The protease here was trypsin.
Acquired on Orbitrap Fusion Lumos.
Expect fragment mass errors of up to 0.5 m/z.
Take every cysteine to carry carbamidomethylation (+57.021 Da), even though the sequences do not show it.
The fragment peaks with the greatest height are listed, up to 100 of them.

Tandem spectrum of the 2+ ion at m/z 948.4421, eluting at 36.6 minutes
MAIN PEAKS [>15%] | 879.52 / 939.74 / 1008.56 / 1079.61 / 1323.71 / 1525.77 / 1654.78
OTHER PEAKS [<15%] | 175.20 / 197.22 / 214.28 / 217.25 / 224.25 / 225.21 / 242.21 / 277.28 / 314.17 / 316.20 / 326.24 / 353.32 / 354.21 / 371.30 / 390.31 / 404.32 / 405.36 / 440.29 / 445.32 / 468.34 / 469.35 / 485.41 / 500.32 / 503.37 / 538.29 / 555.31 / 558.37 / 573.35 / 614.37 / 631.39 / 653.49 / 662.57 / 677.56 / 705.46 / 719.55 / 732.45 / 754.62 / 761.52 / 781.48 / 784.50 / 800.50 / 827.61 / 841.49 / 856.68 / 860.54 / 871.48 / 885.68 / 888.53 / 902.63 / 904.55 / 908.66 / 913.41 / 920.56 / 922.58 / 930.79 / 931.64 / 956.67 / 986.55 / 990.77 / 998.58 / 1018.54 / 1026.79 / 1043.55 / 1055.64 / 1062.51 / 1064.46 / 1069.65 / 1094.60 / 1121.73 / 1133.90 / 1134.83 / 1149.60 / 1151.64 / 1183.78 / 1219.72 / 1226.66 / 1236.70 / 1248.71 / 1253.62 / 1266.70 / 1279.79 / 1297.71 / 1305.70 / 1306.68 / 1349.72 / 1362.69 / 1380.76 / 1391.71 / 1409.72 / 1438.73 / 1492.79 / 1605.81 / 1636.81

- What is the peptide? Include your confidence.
  QLESDPFAEFTQVNDR
Probability correct: 99%

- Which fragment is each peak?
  [(175.20, "y1+"), (214.28, "a2+"), (224.25, "b2-H2O+"), (225.21, "b2-NH3+"), (242.21, "b2+"), (353.32, "b3-H2O+"), (354.21, "b3-NH3+"), (371.30, "b3+"), (404.32, "y3+"), (440.29, "b4-H2O+"), (485.41, "y4-H2O+"), (503.37, "y4+"), (555.31, "b5-H2O+"), (573.35, "b5+"), (631.39, "y5+"), (732.45, "y6+"), (800.50, "b7-NH3+"), (860.54, "a8+"), (871.48, "b8-NH3+"), (879.52, "y7+"), (888.53, "b8+"), (939.74, "p-H2O++"), (1008.56, "y8+"), (1062.51, "y9-NH3+"), (1079.61, "y9+"), (1226.66, "y10+"), (1305.70, "y11-H2O+"), (1306.68, "y11-NH3+"), (1323.71, "y11+"), (1438.73, "y12+"), (1492.79, "b13+"), (1525.77, "y13+"), (1636.81, "y14-H2O+"), (1654.78, "y14+")]

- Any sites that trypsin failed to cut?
  No, none.

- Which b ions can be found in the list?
  b2, b3, b5, b8 and b13.

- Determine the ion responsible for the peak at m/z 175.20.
  At m/z 175.20: y1+, corresponding to the last residue (R), charge 1+.